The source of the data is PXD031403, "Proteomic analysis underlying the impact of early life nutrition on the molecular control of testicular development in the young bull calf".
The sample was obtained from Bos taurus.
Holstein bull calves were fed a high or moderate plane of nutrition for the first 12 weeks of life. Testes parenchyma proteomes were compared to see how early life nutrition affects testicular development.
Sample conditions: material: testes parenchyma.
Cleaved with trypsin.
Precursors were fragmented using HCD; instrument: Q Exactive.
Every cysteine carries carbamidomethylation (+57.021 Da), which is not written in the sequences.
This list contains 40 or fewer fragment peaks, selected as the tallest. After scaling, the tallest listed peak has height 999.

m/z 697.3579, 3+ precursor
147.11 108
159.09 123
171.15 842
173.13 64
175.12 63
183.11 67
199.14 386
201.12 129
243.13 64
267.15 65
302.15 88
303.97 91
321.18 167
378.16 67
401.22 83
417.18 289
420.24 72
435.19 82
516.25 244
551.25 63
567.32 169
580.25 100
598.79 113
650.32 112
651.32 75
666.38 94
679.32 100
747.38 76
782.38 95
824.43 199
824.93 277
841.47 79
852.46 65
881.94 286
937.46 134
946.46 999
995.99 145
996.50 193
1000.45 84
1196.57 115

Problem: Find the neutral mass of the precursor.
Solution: 2089.052 Da; that is (m/z − 1.00728) times 3.

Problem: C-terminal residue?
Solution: It is lysine (K).

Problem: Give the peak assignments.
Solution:
* 147.11 = y1+
* 321.18 = y3+
* 420.24 = y4+
* 567.32 = y5+
* 666.38 = y6+
* 852.46 = y7+
* 824.43 = y15++
* 881.94 = y16++
* 946.46 = y17++
* 995.99 = y18++
* 199.14 = b2+
* 937.46 = y17-H2O++
* 171.15 = a2+
* 159.09 = immonium W
* 824.93 = y15++ M+1
* 996.50 = y18++ M+1

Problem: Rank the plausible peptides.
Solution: VVEDGARLPGEDWVFVSSK (secure, 99%)

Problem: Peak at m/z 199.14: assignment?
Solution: m/z 199.14 is assigned as b2+, that is, the first 2 residues (VV), charge 1+.

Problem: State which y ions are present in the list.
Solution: y1, y3, y4, y5, y6, y7, y15, y16, y17 and y18.

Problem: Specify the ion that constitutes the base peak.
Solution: The annotation at m/z 946.46 is y17++, which stands for the last 17 residues (EDGARLPGEDWVFVSSK), charge 2+.